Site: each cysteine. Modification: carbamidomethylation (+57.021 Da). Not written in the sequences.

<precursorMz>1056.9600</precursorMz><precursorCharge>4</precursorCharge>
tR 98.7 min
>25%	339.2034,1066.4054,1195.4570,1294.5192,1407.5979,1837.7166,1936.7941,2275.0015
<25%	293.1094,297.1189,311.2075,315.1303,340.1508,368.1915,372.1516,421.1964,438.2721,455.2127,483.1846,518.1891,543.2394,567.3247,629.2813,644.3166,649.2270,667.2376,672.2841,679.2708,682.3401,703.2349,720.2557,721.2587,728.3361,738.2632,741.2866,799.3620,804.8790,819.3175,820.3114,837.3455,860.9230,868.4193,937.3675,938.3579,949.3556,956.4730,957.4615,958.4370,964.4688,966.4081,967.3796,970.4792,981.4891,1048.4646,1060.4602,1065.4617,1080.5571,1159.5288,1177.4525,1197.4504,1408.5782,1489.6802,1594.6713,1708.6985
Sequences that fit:
- EYENMAVEVEGQEGADAGAPAAVVEDWLVEEEEEEGAHH | 0.90
Molecular formula: C179H262N46O71S | Precursor error: +2.0 ppm | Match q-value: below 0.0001 | From protein: Uncharacterized protein (SMACR_02920, A0A8S8ZV26) | Taxon: Sordaria macrospora | Order taken from the database: E1-Y2, E3-M5, E8-V9, E10-A19, P20-V23, D26-W27, G36-H39
Fragment assignments: 421.1964: y4, 679.2708: y6 +EE, 937.3675: y8 +EE, 1066.4054: y9 +E, 1195.4570: y10 +E, 1294.5192: y11 +V, 1407.5979: y12 +L, 1708.6985: y14 +DW, 1837.7166: y15 +E, 1936.7941: y16 +V, 2275.0015: y20, 293.1094: b2 +EY, 667.2376: b5 +ENM, 738.2632: b6 +A, 837.3455: b7 +V, 1065.4617: b9 +EV, 518.1891: b4-H2O, 649.2270: b5-H2O, 720.2557: b6-H2O, 721.2587: b6-NH3, 820.3114: b7-NH3, 949.3556: b8-NH3, 1177.4525: b10-NH3, 297.1189: int. EGQ-H2O, 315.1303: int. EGQ, 339.2034: int. PAAV, 372.1516: int. GQEG, 438.2721: int. PAAVV

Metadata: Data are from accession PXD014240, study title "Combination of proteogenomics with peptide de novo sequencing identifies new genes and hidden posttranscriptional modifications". Species of origin: Sordaria macrospora. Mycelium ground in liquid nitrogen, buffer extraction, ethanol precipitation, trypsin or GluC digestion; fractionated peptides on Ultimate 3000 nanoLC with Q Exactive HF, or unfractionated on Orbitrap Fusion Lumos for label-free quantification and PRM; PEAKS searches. Sample conditions: strain: R19027 (wild type); genotype: wild type; genome: PRJNA391581; material: mycelium; time: 7 days; medium: BMM liquid medium; method: trypsin digestion, pH 8. Digestion protease: trypsin.